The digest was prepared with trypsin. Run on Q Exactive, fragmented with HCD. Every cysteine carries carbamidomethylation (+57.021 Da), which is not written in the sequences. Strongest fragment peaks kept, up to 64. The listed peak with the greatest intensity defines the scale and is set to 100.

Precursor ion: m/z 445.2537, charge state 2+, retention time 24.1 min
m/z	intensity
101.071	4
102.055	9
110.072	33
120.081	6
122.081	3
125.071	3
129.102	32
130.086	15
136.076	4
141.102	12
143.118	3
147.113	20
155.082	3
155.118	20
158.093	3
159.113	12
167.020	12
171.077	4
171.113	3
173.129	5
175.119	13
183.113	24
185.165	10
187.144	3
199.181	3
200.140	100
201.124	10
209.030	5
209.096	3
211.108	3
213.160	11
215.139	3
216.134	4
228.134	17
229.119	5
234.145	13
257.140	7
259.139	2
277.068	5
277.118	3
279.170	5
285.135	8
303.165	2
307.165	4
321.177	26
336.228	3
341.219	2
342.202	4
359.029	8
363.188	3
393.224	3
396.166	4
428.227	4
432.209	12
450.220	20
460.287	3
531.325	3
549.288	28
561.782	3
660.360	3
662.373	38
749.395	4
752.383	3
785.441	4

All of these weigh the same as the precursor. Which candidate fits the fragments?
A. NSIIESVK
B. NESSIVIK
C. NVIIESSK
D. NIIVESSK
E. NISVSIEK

Chosen: D (NIIVESSK). Matched b and y fragment ions: 1 for A, 1 for B, 4 for C, 8 for D and 3 for E.

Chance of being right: 99%
Matched peaks: {"a2": 200.140, "y6": 662.373, "y1-H2O": 129.102, "y5": 549.288, "y3": 321.177, "y4": 450.220, "y1": 147.113, "b2": 228.134, "y1-NH3": 130.086, "y2": 234.145, "y4-H2O": 432.209, "int. IV": 213.160, "int. VE-CO": 201.124, "int. IV-CO": 185.165, "immonium E": 102.055, "int. VE": 229.119, "int. IVE": 342.202, "y2-H2O": 216.134, "b2-NH3": 211.108, "y3-H2O": 303.165, "b3": 341.219}